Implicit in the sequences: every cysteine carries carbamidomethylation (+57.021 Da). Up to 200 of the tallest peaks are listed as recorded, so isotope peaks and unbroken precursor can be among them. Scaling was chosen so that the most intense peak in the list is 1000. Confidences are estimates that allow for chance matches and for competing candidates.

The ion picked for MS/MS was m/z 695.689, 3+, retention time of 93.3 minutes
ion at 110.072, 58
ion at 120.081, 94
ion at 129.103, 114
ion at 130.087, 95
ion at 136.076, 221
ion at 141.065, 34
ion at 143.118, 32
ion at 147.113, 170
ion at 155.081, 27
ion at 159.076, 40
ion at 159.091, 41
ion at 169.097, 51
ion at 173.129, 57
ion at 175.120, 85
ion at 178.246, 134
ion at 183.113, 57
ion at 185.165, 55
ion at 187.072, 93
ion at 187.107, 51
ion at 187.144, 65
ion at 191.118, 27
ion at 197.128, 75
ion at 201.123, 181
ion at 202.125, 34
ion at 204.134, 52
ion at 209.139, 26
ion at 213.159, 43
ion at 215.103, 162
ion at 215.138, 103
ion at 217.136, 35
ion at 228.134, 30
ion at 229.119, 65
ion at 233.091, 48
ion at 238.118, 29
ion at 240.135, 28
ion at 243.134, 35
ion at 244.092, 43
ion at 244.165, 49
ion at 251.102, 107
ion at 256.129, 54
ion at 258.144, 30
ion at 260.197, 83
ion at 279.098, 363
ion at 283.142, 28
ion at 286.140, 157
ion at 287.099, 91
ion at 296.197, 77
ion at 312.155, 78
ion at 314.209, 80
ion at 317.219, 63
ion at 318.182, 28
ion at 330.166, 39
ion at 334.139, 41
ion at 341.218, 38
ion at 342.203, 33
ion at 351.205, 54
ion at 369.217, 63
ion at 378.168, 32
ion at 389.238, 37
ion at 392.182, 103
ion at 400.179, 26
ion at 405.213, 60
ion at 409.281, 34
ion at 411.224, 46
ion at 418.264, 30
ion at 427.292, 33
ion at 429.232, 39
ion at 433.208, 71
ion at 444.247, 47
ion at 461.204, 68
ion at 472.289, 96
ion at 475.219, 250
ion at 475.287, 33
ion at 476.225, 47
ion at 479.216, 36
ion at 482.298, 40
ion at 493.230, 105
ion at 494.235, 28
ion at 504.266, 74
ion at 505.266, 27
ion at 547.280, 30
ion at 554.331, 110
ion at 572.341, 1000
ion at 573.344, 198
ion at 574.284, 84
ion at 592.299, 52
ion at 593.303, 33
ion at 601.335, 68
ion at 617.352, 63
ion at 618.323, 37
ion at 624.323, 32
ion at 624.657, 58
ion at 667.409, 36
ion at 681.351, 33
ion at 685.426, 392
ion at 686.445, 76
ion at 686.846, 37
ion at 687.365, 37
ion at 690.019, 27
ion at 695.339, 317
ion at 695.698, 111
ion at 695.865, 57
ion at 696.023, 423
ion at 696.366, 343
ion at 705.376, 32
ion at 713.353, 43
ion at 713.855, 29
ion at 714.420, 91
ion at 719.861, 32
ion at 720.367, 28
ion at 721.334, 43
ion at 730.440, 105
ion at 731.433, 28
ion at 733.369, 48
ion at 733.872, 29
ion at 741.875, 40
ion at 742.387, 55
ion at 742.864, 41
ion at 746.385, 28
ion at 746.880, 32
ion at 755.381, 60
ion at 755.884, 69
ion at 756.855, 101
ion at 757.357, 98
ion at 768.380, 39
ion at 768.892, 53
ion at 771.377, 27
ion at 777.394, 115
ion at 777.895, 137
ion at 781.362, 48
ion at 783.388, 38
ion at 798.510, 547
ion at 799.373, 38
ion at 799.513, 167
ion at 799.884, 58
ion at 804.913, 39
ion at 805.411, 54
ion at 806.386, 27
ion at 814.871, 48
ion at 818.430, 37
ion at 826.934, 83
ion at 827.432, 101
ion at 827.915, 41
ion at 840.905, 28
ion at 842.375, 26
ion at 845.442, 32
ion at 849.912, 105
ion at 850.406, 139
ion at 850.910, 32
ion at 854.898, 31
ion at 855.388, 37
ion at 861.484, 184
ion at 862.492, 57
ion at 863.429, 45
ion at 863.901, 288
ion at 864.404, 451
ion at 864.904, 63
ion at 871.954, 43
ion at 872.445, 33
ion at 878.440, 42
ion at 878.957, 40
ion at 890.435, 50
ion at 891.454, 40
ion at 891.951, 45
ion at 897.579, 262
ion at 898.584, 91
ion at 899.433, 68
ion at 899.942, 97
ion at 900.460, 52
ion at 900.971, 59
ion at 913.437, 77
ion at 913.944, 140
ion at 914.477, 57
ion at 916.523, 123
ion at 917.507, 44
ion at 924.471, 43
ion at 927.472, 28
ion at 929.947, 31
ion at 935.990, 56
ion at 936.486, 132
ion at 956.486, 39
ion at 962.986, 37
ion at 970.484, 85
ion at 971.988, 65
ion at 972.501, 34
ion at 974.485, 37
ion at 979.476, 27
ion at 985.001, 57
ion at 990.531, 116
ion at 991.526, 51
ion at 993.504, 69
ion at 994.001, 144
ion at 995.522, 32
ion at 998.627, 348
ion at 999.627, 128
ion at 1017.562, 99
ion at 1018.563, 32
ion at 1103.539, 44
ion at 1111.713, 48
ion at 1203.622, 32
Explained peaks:
147.113 → y1+
260.197 → y2+
741.875 → y16++
777.394 → y17++
826.934 → y18++
900.460 → y19++
935.990 → y20++
624.323 → y20+++
993.504 → y21++
215.103 → b2+
286.140 → b3+
433.208 → b4+
974.485 → b11+
129.103 → y1-H2O+
130.087 → y1-NH3+
547.280 → y11-H2O++
733.369 → y16-NH3++
768.892 → y17-NH3++
891.454 → y19-H2O++
927.472 → y20-NH3++
956.486 → b11-H2O+
187.107 → a2+
258.144 → a3+
405.213 → a4+
690.019 → precursor-NH3+++
120.081 → imm F
624.657 → y20+++ isotope
733.872 → y16-NH3++ isotope
777.895 → y17++ isotope
827.432 → y18++ isotope
891.951 → y19-H2O++ isotope
994.001 → y21++ isotope
Call: VDAFVAGVGTGGTLTGVGEVLK with a calcium ion in place of two protons (+37.947 Da) (unlocalised), 0.40
Measured neutral mass: 2084.045 Da

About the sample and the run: The sample under study is from Moorella thermoacetica ATCC 39073. Recorded for this sample: strain: ATCC 39073. The digest was prepared with trypsin. Fragmentation: HCD; instrument: Orbitrap Fusion Lumos.